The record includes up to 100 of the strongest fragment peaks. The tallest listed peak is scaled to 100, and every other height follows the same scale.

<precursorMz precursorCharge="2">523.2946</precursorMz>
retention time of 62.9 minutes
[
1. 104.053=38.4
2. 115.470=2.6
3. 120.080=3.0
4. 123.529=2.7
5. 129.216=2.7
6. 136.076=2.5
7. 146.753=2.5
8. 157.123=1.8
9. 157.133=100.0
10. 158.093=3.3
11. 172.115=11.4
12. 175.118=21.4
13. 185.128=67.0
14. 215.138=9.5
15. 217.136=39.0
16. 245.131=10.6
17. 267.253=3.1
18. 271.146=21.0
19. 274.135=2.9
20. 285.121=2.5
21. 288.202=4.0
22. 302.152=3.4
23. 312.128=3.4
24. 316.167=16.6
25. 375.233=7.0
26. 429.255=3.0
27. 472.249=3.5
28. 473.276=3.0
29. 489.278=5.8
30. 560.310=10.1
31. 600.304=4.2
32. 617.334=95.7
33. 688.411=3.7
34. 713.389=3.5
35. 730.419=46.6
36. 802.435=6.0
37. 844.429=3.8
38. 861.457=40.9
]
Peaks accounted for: 175.12 [y1]; 288.20 [y2]; 375.23 [y3]; 489.28 [y4]; 560.31 [y5]; 617.33 [y6]; 730.42 [y7]; 861.46 [y8]; 185.13 [b2]; 316.17 [b3]; 429.26 [b4]; 158.09 [y1-NH3]; 472.25 [y4-NH3]; 600.30 [y6-NH3]; 713.39 [y7-NH3]; 844.43 [y8-NH3]; 157.13 [a2]; 217.14 [internal IM-CO]; 245.13 [internal IM]; 302.15 [internal MLG]; 104.05 [Imm-M]
What it could be:
1. AIMLGANSIR (99%)
Molecular formula: C44H80N14O13S | Calculated mass: 1044.5750 Da | Mass error: -0.3 ppm | Explained intensity: 86% | Cleavages seen: 8 of 9 | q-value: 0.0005 | Observed mass: 1044.575 Da | Residues whose order the peaks leave open: A1-I2

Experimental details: Proteolysis was carried out with trypsin. Acquired on Q Exactive with HCD.